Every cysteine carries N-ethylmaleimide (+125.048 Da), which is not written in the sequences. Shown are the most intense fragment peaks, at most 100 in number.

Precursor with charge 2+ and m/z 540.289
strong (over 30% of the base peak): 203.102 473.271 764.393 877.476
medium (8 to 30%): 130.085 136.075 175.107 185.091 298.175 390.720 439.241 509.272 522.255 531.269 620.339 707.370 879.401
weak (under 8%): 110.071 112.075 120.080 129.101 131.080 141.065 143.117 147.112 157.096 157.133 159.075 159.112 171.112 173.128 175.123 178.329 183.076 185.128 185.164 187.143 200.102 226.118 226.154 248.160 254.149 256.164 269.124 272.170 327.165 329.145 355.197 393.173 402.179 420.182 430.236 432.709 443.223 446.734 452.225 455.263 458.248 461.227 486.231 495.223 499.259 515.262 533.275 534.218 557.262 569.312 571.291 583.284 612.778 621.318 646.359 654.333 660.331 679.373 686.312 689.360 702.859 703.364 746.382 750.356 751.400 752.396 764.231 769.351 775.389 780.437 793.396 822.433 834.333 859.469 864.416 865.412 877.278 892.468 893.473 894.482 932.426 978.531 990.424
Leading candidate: TTIGSFPQTK
Match confidence: confident
Alternatives: none close
Mods: none
Monoisotopic mass: 1078.5659 Da
Cleavages seen: 8 of 9
Measured neutral mass: 1078.563 Da
Residues whose order the peaks leave open: P7-Q8
Interpreted peaks: 120.080 immonium F, 129.101 y1-H2O+, 130.085 y1-NH3+, 143.117 int(IG-CO), 147.112 y1+, 171.112 int(IG), 175.107 a2+, 185.091 b2-H2O+, 203.102 b2+, 226.118 int(PQ), 248.160 y2+, 298.175 b3-H2O+, 327.165 int(PQT), 355.197 b4-H2O+, 430.236 y8-H2O++, 439.241 y8++, 455.263 y4-H2O+, 473.271 y4+, 620.339 y5+, 689.360 y6-H2O+, 707.370 y6+, 746.382 y7-H2O+, 764.393 y7+, 859.469 y8-H2O+, 877.476 y8+, 978.531 y9+

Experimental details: The study covers Yarrowia lipolytica and Rhodotorula toruloides. Sample conditions: strain: IFO0880; material: cells; method: label-free data-dependent acquisition, Orbitrap Fusion Lumos. Proteins were digested with trypsin. MS/MS fragmentation: HCD.